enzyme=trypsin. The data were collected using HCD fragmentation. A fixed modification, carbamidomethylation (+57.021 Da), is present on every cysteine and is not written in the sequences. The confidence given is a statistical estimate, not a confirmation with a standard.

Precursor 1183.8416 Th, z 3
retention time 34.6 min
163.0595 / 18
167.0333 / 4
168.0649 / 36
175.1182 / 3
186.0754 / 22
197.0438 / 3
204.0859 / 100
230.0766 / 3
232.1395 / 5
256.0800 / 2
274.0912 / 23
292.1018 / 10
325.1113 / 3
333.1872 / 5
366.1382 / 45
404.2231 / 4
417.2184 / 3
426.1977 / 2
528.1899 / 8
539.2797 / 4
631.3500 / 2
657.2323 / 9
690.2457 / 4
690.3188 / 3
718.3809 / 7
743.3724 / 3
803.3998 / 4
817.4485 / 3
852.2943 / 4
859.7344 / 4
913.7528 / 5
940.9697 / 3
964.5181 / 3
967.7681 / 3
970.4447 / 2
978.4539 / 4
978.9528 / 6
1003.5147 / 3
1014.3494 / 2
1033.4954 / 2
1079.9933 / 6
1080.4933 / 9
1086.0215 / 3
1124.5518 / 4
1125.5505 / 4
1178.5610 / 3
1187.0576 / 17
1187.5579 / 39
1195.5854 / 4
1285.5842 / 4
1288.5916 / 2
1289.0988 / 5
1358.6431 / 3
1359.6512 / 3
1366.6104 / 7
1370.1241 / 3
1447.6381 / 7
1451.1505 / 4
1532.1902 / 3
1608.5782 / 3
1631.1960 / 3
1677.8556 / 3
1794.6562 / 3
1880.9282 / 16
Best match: ITPNNNGTYACFVSNLATGR, glycosylated (about 1378 Da of glycan, composition uncertain), taking the precursor as the M+1 isotope peak
Estimated confidence: probable, 90%
Peak assignments: HexNAc-2H2O (168.0649) | y1 (175.1182) | HexNAc-H2O (186.0754) | HexNAc (204.0859) | y2 (232.1395) | y3 (333.1872) | HexHexNAc (366.1382) | y4 (404.2231) | Hex2HexNAc (528.1899) | y6 (631.3500) | y7 (718.3809) | y8 (817.4485) | y9 (964.5181) | y18^2+ (978.4539) | y18^2+ isotope (978.9528) | y10 (1124.5518) | y10 isotope (1125.5505) | y11-NH3 (1178.5610) | Y1^2+ (1187.0576) | Y1^2+ isotope (1187.5579) | y11 (1195.5854) | Y2^2+ (1288.5916) | Y2^2+ isotope (1289.0988) | y12 (1358.6431) | y12 isotope (1359.6512)